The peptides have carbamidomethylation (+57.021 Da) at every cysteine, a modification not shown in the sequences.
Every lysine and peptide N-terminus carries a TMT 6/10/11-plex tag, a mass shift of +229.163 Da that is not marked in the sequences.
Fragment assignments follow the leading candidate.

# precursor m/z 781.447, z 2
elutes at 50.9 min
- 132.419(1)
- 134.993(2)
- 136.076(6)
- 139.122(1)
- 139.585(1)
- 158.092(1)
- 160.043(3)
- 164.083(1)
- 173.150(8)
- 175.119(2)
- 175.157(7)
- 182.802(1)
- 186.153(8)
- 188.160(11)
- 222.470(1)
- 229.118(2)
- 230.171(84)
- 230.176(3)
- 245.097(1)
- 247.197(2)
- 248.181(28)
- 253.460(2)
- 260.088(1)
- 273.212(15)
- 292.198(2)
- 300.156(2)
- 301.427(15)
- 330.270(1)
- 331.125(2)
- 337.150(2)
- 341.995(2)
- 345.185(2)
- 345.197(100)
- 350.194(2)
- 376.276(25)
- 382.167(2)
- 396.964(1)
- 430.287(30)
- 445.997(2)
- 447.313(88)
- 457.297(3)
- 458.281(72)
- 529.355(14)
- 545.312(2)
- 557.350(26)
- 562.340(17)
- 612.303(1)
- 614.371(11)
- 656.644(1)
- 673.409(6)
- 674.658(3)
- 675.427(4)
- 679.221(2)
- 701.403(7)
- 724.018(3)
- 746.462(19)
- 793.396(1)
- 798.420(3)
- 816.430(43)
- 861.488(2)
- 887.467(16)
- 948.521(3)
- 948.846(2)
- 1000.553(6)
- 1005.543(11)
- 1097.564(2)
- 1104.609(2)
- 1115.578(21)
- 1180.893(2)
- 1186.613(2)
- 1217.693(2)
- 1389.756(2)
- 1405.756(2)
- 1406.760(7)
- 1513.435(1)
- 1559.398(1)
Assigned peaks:
mz,ion
376.276,y1
447.313,y2
562.340,y3
675.427,y4
746.462,y5
861.488,y6
948.521,y7
1005.543,y8
1104.609,y9
1217.693,y10
345.197,b1
458.281,b2
557.350,b3
614.371,b4
701.403,b5
816.430,b6
887.467,b7
1000.553,b8
1115.578,b9
1186.613,b10
545.312,y3-17
798.420,b6-18
1097.564,b9-18
430.287,a2
529.355,a3
673.409,a5
229.118,internal LD
260.088,internal GSD
300.156,internal DAL
331.125,internal GSDA
230.171,intact tag
Plausible peptides:
1. DLVGSDALDAK - 0.99
PTMs: only the fixed ones | Molecular formula: C62[13C]8H118N14[15N]2O23 | Calculated mass: 1560.8765 Da | Share of listed intensity explained: 79% | Neutral mass: 1560.879 Da | Residues whose order the peaks leave open: none

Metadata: Sampled organism(s): Mus musculus. The sample: run type: fraction series; material: hippocampus; time: 12 months of age; extract: RIPA-insoluble fraction (8 M urea, 2% SDS); tmt mix: wild type and N40K transgenic; fraction: 35. The proteins underwent trypsin digestion. Instrument: Q Exactive HF (fragmentation by HCD).